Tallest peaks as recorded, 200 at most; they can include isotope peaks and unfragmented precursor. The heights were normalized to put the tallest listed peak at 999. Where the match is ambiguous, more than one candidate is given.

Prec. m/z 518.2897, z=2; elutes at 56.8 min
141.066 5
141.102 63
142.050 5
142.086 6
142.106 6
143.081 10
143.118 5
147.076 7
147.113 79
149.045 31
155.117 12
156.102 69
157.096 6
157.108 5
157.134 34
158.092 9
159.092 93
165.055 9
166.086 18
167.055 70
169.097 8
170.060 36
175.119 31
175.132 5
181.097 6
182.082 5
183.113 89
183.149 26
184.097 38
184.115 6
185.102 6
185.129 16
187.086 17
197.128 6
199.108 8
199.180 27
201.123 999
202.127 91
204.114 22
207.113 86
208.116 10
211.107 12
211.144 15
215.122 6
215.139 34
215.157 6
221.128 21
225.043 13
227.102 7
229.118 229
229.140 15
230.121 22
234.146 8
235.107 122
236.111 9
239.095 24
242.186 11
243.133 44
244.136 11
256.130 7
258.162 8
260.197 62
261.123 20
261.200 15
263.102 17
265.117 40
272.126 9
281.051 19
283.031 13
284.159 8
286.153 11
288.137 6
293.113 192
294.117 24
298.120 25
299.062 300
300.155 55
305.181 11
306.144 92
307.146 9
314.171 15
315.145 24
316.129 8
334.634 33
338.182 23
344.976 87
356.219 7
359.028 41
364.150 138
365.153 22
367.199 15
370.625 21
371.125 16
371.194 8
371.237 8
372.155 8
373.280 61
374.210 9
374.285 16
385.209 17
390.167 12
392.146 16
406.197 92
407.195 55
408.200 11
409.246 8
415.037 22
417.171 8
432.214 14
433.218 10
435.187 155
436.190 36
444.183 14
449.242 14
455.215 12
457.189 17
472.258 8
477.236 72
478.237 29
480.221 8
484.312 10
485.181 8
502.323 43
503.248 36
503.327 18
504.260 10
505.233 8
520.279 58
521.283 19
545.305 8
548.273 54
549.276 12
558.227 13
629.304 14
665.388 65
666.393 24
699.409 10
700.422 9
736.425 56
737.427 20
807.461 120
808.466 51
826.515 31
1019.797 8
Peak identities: 147.113 (y1 +K), 260.197 (y2 +I), 373.280 (y3 +L), 502.323 (y4 +E), 665.388 (y5 +Y), 736.425 (y6 +A), 807.461 (y7 +A), 229.118 (b2 +DL), 300.155 (b3 +A), 371.194 (b4 +A), 242.186 (y2-H2O), 484.312 (y4-H2O), 211.107 (b2-H2O), 201.123 (a2), 306.144 (internal AAY), 356.219 (internal ELI), 364.150 (internal AYE), 406.197 (internal YEL), 435.187 (internal AAYE), 477.236 (internal AYEL), 202.127 (a2 iso1), 230.121 (b2 iso1), 261.200 (y2 iso1), 307.146 (internal AAY iso1), 365.153 (internal AYE iso1), 374.285 (y3 iso1), 436.190 (internal AAYE iso1), 478.237 (internal AYEL iso1), 503.327 (y4 iso1), 666.393 (y5 iso1), 737.427 (y6 iso1), 808.466 (y7 iso1)
Potential peptides:
#1 DLAAYELIK, near certain, 99%
Mods: none; Molecular formula: C48H78N10O15; Theoretical neutral mass: 1034.5648 Da; Precursor error: +0.0 ppm; Cleavages seen: 7 of 8; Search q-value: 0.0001; Organism: Madurella mycetomatis

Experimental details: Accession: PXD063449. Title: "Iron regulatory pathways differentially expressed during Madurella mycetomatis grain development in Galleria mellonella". Organism of origin: Madurella mycetomatis. Madurella mycetomatis grain formation was studied in a Galleria mellonella larval infection model by transcriptomics. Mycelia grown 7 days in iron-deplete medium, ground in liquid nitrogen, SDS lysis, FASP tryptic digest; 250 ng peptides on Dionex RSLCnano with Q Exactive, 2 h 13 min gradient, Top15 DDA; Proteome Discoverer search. The proteins had been digested by trypsin. Instrument: Q Exactive, HCD.